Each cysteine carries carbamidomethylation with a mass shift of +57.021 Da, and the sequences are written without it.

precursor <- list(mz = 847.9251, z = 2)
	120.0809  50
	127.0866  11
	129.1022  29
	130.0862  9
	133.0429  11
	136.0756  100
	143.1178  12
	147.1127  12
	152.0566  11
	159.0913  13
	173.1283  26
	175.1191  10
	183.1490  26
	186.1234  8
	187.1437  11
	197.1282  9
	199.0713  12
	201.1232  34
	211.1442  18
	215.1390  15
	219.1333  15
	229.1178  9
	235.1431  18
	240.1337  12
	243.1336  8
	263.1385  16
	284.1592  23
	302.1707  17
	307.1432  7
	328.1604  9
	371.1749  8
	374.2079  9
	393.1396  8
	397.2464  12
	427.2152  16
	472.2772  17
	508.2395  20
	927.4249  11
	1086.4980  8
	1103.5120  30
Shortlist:
1. SITIANQTNCPLYVT 75%
Peak assignments: {"y2+": 219.13, "b2+": 201.12, "b3+": 302.17, "b10+": 1103.51, "b3-H2O+": 284.16, "b4-H2O+": 397.25, "b10-NH3+": 1086.50, "a2+": 173.13, "int(CPL)": 371.17, "int(PLY)": 374.21, "immonium C(cam)": 133.04, "immonium Y": 136.08}

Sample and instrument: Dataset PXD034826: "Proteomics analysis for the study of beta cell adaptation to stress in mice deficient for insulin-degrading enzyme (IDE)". The sample was taken from Mus musculus. Conditions of this sample: strain: NOD; material: pancreatic islets. For digestion, trypsin was used. These spectra were measured on timsTOF. Fragment m/z values are singly charged equivalents where a charge could be assigned, and as recorded otherwise.